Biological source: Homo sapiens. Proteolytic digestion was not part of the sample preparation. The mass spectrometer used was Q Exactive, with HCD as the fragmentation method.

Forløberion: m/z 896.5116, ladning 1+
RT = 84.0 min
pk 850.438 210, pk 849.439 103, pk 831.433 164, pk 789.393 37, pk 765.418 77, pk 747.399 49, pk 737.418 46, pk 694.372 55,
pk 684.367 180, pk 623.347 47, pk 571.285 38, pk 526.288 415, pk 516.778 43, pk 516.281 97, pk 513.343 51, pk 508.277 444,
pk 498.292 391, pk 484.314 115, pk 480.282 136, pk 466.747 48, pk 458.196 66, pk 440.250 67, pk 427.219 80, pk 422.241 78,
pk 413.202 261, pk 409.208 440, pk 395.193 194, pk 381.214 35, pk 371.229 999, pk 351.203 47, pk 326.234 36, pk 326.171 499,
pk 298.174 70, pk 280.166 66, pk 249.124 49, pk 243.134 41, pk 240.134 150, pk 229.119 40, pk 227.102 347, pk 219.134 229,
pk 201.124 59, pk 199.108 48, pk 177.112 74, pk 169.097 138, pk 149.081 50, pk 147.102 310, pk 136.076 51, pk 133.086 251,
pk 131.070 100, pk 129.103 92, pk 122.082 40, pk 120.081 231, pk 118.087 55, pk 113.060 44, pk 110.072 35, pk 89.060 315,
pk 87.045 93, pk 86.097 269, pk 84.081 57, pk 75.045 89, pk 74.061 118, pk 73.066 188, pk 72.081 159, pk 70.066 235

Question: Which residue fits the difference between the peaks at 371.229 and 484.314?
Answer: The interval measures 113.085 and matches leucine or isoleucine (L/I), residue mass 113.084.

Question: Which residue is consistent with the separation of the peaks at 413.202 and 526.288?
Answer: Subtraction gives 113.086, which matches the residue mass of leucine or isoleucine (L/I) (113.084).

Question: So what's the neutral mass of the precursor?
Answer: 895.504 Da, which is the difference m/z − 1.00728 multiplied by 1.

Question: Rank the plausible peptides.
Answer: PEVSLPAAL, probability 99%

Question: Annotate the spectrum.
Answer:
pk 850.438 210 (?), pk 849.439 103 (?), pk 831.433 164 (?), pk 789.393 37 (?), pk 765.418 77 (b(8)), pk 747.399 49 (b(8)-18), pk 737.418 46 (a(8)), pk 694.372 55 (b(7)),
pk 684.367 180 (?), pk 623.347 47 (?), pk 571.285 38 (?), pk 526.288 415 (b(5)), pk 516.778 43 (?), pk 516.281 97 (?), pk 513.343 51 (?), pk 508.277 444 (b(5)-18),
pk 498.292 391 (a(5)), pk 484.314 115 (y(5)), pk 480.282 136 (?), pk 466.747 48 (?), pk 458.196 66 (?), pk 440.250 67 (?), pk 427.219 80 (?), pk 422.241 78 (?),
pk 413.202 261 (b(4)), pk 409.208 440 (?), pk 395.193 194 (b(4)-18), pk 381.214 35 (?), pk 371.229 999 (y(4)), pk 351.203 47 (?), pk 326.234 36 (?), pk 326.171 499 (b(3)),
pk 298.174 70 (a(3)), pk 280.166 66 (?), pk 249.124 49 (?), pk 243.134 41 (?), pk 240.134 150 (int PAA), pk 229.119 40 (int EV), pk 227.102 347 (b(2)), pk 219.134 229 (?),
pk 201.124 59 (int SL), pk 199.108 48 (a(2)), pk 177.112 74 (?), pk 169.097 138 (int PA), pk 149.081 50 (?), pk 147.102 310 (?), pk 136.076 51 (?), pk 133.086 251 (?),
pk 131.070 100 (?), pk 129.103 92 (?), pk 122.082 40 (?), pk 120.081 231 (?), pk 118.087 55 (?), pk 113.060 44 (?), pk 110.072 35 (?), pk 89.060 315 (?),
pk 87.045 93 (?), pk 86.097 269 (Imm-L/I), pk 84.081 57 (?), pk 75.045 89 (?), pk 74.061 118 (?), pk 73.066 188 (?), pk 72.081 159 (Imm-V), pk 70.066 235 (Imm-P)

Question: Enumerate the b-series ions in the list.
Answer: b2, b3, b4, b5, b7 and b8.

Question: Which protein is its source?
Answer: Immediate early response gene 2 protein (IER2, Q9BTL4), residues 57 to 65.

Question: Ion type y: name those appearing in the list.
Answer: y4 and y5.

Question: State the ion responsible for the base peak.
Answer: m/z: 371.229 | Ion: y(4) | Description: the last 4 residues (PAAL), charge 1+